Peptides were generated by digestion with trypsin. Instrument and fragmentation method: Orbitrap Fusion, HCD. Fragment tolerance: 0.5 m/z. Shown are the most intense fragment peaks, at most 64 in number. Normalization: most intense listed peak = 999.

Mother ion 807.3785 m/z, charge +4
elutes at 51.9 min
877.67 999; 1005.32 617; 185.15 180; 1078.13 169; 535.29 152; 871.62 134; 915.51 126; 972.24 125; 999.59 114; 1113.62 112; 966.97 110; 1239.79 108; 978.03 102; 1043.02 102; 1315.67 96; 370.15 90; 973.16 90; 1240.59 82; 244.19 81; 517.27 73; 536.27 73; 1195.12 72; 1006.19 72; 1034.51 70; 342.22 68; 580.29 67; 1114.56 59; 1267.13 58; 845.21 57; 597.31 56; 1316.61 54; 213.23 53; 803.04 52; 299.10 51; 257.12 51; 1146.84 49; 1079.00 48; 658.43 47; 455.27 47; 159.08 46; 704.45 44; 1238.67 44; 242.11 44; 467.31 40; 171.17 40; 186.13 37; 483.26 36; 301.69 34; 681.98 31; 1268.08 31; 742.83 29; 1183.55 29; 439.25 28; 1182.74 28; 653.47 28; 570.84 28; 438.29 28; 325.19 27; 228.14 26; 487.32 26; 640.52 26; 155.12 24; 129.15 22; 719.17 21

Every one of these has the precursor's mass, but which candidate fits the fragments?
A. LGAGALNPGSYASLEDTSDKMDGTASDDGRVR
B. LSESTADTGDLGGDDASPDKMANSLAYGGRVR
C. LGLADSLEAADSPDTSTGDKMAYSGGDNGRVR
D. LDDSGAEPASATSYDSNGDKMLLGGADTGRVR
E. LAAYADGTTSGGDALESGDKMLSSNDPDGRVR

The answer is A. How many b and y ions match? 27 for A, 5 for B, 5 for C, 5 for D and 5 for E.

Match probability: 0.99
Annotated peaks: 171.17 = b(2); 242.11 = b(3); 244.19 = y(4) 2+; 257.12 = y(2)-NH3; 299.10 = b(4); 301.69 = y(5) 2+; 370.15 = b(5); 438.29 = y(8) 2+; 483.26 = b(6); 487.32 = y(4); 517.27 = y(10) 2+; 597.31 = b(7); 704.45 = y(13) 2+; 871.62 = y(25)-H2O 3+; 877.67 = y(25) 3+; 915.51 = y(26) 3+; 978.03 = y(18) 2+; 1034.51 = y(19) 2+; 1078.13 = y(20) 2+; 1113.62 = y(21) 2+; 1195.12 = y(22) 2+; 1238.67 = y(23) 2+; 1267.13 = y(24) 2+; 1315.67 = y(25) 2+